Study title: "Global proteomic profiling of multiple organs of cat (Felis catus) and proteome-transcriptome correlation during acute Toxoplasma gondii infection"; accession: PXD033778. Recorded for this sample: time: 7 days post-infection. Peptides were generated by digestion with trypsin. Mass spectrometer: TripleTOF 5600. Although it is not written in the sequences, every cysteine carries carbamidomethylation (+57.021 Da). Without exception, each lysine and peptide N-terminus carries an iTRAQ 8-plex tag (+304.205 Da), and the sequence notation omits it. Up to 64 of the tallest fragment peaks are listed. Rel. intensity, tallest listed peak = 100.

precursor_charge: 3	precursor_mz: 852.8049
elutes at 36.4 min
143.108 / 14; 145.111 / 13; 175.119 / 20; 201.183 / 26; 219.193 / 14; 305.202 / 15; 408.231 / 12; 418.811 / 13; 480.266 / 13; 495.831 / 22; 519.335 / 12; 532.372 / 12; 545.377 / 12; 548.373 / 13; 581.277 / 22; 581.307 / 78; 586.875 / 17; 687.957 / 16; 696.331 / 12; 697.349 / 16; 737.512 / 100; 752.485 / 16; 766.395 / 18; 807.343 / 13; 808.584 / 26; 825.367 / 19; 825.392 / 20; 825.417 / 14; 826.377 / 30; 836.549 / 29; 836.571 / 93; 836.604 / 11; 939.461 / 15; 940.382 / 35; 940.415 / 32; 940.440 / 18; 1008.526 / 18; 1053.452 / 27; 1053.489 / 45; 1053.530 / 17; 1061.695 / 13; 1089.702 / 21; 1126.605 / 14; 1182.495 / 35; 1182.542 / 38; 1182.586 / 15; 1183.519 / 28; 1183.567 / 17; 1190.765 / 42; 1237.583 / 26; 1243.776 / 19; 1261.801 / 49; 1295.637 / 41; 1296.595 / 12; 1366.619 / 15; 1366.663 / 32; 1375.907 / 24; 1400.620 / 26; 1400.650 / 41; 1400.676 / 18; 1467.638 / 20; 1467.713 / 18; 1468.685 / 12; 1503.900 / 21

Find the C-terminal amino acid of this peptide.
Arginine, R.

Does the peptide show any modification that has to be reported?
Modifications to report: none.

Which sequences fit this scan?
KVPGVTAIELDEDTGTFR 99%

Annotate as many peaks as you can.
175.119 = y1 | 480.266 = y4 | 495.831 = b4^2 | 581.307 = y5 | 586.875 = b6-H2O^2 | 687.957 = b8^2 | 696.331 = y6 | 737.512 = b1 | 752.485 = b9^2 | 808.584 = a2 | 825.367 = y7 | 836.571 = b2 | 940.415 = y8 | 1053.489 = y9 | 1182.542 = y10 | 1190.765 = b6 | 1243.776 = b7-H2O | 1261.801 = b7 | 1295.637 = y11 | 1366.663 = y12 | 1467.713 = y13